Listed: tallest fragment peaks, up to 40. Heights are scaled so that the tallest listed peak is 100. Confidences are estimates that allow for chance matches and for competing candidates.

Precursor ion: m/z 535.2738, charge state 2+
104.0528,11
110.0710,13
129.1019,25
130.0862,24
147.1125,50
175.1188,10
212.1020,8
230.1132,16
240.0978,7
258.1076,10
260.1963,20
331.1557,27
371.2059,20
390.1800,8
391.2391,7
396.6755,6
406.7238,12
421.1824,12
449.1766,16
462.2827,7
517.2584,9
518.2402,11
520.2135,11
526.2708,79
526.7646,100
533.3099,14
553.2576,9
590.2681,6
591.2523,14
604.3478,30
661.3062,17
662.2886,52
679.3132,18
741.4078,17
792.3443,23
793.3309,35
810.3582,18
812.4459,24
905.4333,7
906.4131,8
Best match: QEAHAAAMIK
Certainty: good, 90%
Other contenders: none close
PTMs: none
Molecular formula: C45H76N14O14S
Theoretical neutral mass: 1068.5386 Da
Precursor error: -5.2 ppm
Matched intensity: 91%
Bonds covered: 7 of 9
Protein: EF-hand domain-containing protein (CXT95_04280, A0AAX0WLT7)
Taxon: Akkermansia muciniphila
Stretches of unproven order: Q1-E2
Annotation: 526.76 (parent-NH3++), 526.27 (parent-H2O++), 662.29 (b7-NH3+), 147.11 (y1+), 793.33 (b8-NH3+), 604.35 (y6+), 331.16 (b7-H2O++), 129.10 (y1-H2O+), 130.09 (y1-NH3+), 812.45 (y8+), 792.34 (b8-H2O+), 260.20 (y2+), 371.21 (y7++), 810.36 (b8+), 679.31 (b7+), 661.31 (b7-H2O+), 741.41 (y7+), 230.11 (a2+), 449.18 (b4-NH3+), 591.25 (b6-NH3+), 533.31 (y5+), 110.07 (imm H), 406.72 (y8++), 104.05 (imm M), 520.21 (b5-NH3+), 258.11 (b2+), 906.41 (b9-NH3+), 905.43 (b9-H2O+), 391.24 (y3+), 240.10 (b2-H2O+), 396.68 (b8-H2O++), 590.27 (b6-H2O+)

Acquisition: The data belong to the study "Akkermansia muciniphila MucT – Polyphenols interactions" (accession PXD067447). The biological material was derived from Akkermansia muciniphila ATCC BAA-835. Experimental condition: strain: MucT (ATCC BAA-835); material: cells; medium: basal medium; treatment: vehicle control; time: 21 h. The digest was prepared with trypsin. Which instrument and fragmentation? Orbitrap Exploris 480 and HCD.